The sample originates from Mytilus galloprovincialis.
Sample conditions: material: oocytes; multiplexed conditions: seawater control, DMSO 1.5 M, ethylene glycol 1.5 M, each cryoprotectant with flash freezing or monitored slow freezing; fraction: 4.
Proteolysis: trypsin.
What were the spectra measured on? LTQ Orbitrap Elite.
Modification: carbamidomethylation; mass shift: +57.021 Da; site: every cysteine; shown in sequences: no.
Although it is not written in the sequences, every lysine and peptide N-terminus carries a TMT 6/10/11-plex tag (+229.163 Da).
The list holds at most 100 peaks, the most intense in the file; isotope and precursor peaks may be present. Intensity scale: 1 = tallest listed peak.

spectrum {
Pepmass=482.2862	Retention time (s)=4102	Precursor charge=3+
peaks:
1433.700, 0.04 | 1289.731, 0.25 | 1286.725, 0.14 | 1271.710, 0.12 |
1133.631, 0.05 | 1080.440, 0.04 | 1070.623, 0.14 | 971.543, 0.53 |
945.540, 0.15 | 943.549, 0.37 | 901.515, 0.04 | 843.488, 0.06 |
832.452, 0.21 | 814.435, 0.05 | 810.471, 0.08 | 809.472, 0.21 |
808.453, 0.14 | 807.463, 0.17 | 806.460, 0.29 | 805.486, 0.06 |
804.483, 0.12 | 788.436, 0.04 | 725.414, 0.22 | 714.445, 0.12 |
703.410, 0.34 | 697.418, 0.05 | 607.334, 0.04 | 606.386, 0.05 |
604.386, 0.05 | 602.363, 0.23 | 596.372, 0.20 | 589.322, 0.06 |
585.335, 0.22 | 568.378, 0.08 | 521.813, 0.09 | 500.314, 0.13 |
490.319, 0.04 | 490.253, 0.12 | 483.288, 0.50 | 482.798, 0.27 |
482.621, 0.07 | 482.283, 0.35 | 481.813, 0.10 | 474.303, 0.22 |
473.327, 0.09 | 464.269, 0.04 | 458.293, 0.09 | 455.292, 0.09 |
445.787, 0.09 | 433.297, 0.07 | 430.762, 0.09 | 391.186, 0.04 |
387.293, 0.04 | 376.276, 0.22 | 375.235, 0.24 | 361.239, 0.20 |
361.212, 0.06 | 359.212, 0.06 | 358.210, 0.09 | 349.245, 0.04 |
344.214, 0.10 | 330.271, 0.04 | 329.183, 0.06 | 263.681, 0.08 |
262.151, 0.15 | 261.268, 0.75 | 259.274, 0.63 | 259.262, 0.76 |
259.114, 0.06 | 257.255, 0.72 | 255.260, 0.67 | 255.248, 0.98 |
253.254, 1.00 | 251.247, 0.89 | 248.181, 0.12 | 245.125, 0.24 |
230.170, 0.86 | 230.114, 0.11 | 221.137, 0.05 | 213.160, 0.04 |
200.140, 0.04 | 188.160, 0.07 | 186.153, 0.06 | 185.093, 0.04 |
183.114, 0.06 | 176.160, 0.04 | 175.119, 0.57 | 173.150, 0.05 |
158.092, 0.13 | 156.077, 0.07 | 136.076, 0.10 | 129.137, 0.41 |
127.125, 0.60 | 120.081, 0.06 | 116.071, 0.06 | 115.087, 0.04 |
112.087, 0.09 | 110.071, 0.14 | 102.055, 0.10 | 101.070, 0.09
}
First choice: NRLETQVLSR [99%]
Modifications: only the fixed ones | Elemental formula: C58[13C]4H110N19[15N]O19 | Error: +0.5 ppm | Share of listed intensity explained: 37% | Cleavages seen: 9 of 9 | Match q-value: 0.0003 | Protein: Vitellogenin receptor (MGAL_10B056992, A0A8B6FRG8) | Protein's organism: Mytilus galloprovincialis | Precursor neutral mass: 1443.837 Da
Peak annotations: 175.119 y1, 262.151 y2, 375.235 y3, 474.303 y4, 602.363 y5, 703.410 y6, 832.452 y7, 945.540 y8, 344.214 b1, 500.314 b2, 843.488 b5, 971.543 b6, 1070.623 b7, 158.092 y1-NH3, 245.125 y2-NH3, 358.210 y3-NH3, 585.335 y5-NH3, 814.435 y7-H2O, 464.269 y8-H2O^2, 596.372 b3-NH3, 725.414 b4-NH3, 943.549 a6, 482.283 prec^3, 329.183 internal-TQV, 101.070 imm. Q, 102.055 imm. E, 112.087 imm. R-NH3, 230.170 whole tag, 127.125 reporter, 129.137 reporter, 482.621 prec^3 iso1